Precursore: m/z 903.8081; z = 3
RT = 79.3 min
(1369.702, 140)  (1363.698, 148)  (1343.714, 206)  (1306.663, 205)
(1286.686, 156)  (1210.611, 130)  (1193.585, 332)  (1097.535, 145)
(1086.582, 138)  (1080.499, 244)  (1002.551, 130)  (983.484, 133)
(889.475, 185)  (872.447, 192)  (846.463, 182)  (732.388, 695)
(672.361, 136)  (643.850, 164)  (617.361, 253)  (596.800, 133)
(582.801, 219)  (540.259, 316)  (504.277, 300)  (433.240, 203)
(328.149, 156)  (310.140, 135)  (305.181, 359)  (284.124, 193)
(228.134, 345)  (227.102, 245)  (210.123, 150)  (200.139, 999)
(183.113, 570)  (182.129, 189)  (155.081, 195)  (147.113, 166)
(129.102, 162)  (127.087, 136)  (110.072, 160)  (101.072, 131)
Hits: {"QVSASELHTSGILGPETLR(+0.98)DLAQGTK": "90%"}
Formula: C115H193N33O42
Theoretical neutral mass: 2708.3981 Da
Cleavages seen: 10 of 25
Protein's organism: Homo sapiens
Precursor neutral mass: 2708.402 Da
Fragment annotation: [(147.113, "y1+"), (305.181, "y3+"), (433.240, "y4+"), (504.277, "y5+"), (617.361, "y6+"), (732.388, "y7+"), (889.475, "y8+"), (1002.551, "y9+"), (228.134, "b2+"), (1210.611, "b12+"), (129.102, "y1-H2O+"), (872.447, "y8-NH3+"), (1086.582, "y10-NH3+"), (1369.702, "y13-NH3+"), (210.123, "b2-H2O+"), (1080.499, "b11-NH3+"), (540.259, "b11-H2O++"), (1193.585, "b12-NH3+"), (596.800, "b12-H2O++"), (1306.663, "b13-NH3+"), (101.072, "a1+"), (200.139, "a2+"), (127.087, "GP-CO internal"), (155.081, "GP internal"), (227.102, "PE internal"), (284.124, "GPE internal"), (310.140, "PET-H2O internal"), (328.149, "PET internal"), (110.072, "immonium H")]

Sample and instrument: The biological material was derived from Homo sapiens. Recorded for this sample: material: colon tissue; method: LC-MS/MS, Q Exactive HF. Digest: trypsin. The method of fragmentation was HCD.